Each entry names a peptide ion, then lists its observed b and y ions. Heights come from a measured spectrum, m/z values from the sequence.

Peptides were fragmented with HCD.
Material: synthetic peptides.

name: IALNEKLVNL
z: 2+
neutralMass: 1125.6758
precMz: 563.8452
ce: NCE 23
peak_list:
- {mz: 132.102, intensity: 12, annotation: "y1"}
- {mz: 185.128, intensity: 78, annotation: "b2"}
- {mz: 246.145, intensity: 71, annotation: "y2"}
- {mz: 298.213, intensity: 21, annotation: "b3"}
- {mz: 345.213, intensity: 8, annotation: "y3"}
- {mz: 412.255, intensity: 8, annotation: "b4"}
- {mz: 441.276, intensity: 2, annotation: "b8^2"}
- {mz: 458.297, intensity: 2, annotation: "y4"}
- {mz: 471.785, intensity: 47, annotation: "y8^2"}
- {mz: 498.298, intensity: 42, annotation: "b9^2"}
- {mz: 507.303, intensity: 10, annotation: "y9^2"}
- {mz: 586.392, intensity: 14, annotation: "y5"}
- {mz: 669.393, intensity: 6, annotation: "b6"}
- {mz: 715.435, intensity: 22, annotation: "y6"}
- {mz: 782.477, intensity: 18, annotation: "b7"}
- {mz: 829.478, intensity: 73, annotation: "y7"}
- {mz: 881.545, intensity: 90, annotation: "b8"}
- {mz: 942.562, intensity: 100, annotation: "y8"}
- {mz: 995.588, intensity: 20, annotation: "b9"}
- {mz: 1013.599, intensity: 42, annotation: "y9"}

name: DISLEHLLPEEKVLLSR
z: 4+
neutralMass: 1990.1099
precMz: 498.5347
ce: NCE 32
peak_list:
- {mz: 175.119, intensity: 8, annotation: "y1"}
- {mz: 229.118, intensity: 26, annotation: "b2"}
- {mz: 262.151, intensity: 10, annotation: "y2"}
- {mz: 294.197, intensity: 1, annotation: "y5^2"}
- {mz: 316.150, intensity: 1, annotation: "b3"}
- {mz: 357.545, intensity: 4, annotation: "y9^3"}
- {mz: 358.245, intensity: 10, annotation: "y6^2"}
- {mz: 375.235, intensity: 34, annotation: "y3"}
- {mz: 422.766, intensity: 13, annotation: "y7^2"}
- {mz: 478.621, intensity: 22, annotation: "y12^3"}
- {mz: 487.287, intensity: 1, annotation: "y8^2"}
- {mz: 488.319, intensity: 89, annotation: "y4"}
- {mz: 521.635, intensity: 13, annotation: "y13^3"}
- {mz: 535.814, intensity: 83, annotation: "y9^2"}
- {mz: 559.330, intensity: 10, annotation: "y14^3"}
- {mz: 587.388, intensity: 84, annotation: "y5"}
- {mz: 588.340, intensity: 100, annotation: "y15^3"}
- {mz: 592.356, intensity: 25, annotation: "y10^2"}
- {mz: 648.898, intensity: 12, annotation: "y11^2"}
- {mz: 715.482, intensity: 17, annotation: "y6"}
- {mz: 717.427, intensity: 19, annotation: "y12^2"}
- {mz: 781.949, intensity: 10, annotation: "y13^2"}
- {mz: 808.420, intensity: 3, annotation: "b7"}
- {mz: 844.525, intensity: 14, annotation: "y7"}
- {mz: 921.504, intensity: 3, annotation: "b8"}
- {mz: 973.568, intensity: 6, annotation: "y8"}
- {mz: 1070.620, intensity: 22, annotation: "y9"}
- {mz: 1183.704, intensity: 6, annotation: "y10"}
- {mz: 1296.789, intensity: 2, annotation: "y11"}

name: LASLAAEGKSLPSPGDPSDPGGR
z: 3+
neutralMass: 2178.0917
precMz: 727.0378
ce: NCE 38
peak_list:
- {mz: 175.119, intensity: 4, annotation: "y1"}
- {mz: 185.128, intensity: 14, annotation: "b2"}
- {mz: 272.160, intensity: 17, annotation: "b3"}
- {mz: 343.167, intensity: 3, annotation: "y7^2"}
- {mz: 386.215, intensity: 100, annotation: "y4"}
- {mz: 456.282, intensity: 1, annotation: "b5"}
- {mz: 477.717, intensity: 6, annotation: "y10^2"}
- {mz: 501.242, intensity: 1, annotation: "y5"}
- {mz: 588.274, intensity: 3, annotation: "y6"}
- {mz: 685.326, intensity: 43, annotation: "y7"}
- {mz: 800.353, intensity: 1, annotation: "y8"}
- {mz: 857.375, intensity: 4, annotation: "y9"}
- {mz: 928.510, intensity: 2, annotation: "b10"}
- {mz: 954.428, intensity: 7, annotation: "y10"}
- {mz: 1041.460, intensity: 2, annotation: "y11"}
- {mz: 1138.512, intensity: 15, annotation: "y12"}
- {mz: 1251.596, intensity: 1, annotation: "y13"}
- {mz: 1338.628, intensity: 3, annotation: "y14"}

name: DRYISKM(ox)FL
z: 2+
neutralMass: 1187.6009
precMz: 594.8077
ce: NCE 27
peak_list:
- {mz: 132.102, intensity: 2, annotation: "y1"}
- {mz: 272.135, intensity: 6, annotation: "b2"}
- {mz: 279.170, intensity: 37, annotation: "y2"}
- {mz: 382.208, intensity: 1, annotation: "b6^2"}
- {mz: 426.206, intensity: 17, annotation: "y3"}
- {mz: 435.199, intensity: 3, annotation: "b3"}
- {mz: 455.726, intensity: 22, annotation: "b7^2"}
- {mz: 529.260, intensity: 54, annotation: "b8^2"}
- {mz: 537.294, intensity: 30, annotation: "y8^2"}
- {mz: 548.283, intensity: 28, annotation: "b4"}
- {mz: 554.301, intensity: 13, annotation: "y4"}
- {mz: 635.315, intensity: 17, annotation: "b5"}
- {mz: 641.333, intensity: 8, annotation: "y5"}
- {mz: 754.417, intensity: 1, annotation: "y6"}
- {mz: 763.410, intensity: 100, annotation: "b6"}
- {mz: 910.445, intensity: 22, annotation: "b7"}
- {mz: 917.480, intensity: 3, annotation: "y7"}

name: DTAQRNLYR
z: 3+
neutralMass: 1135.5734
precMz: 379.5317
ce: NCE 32
peak_list:
- {mz: 175.119, intensity: 100, annotation: "y1"}
- {mz: 217.082, intensity: 3, annotation: "b2"}
- {mz: 338.182, intensity: 11, annotation: "y2"}
- {mz: 361.209, intensity: 7, annotation: "y5^2"}
- {mz: 425.238, intensity: 15, annotation: "y6^2"}
- {mz: 451.266, intensity: 4, annotation: "y3"}
- {mz: 460.757, intensity: 43, annotation: "y7^2"}
- {mz: 511.281, intensity: 5, annotation: "y8^2"}
- {mz: 565.309, intensity: 5, annotation: "y4"}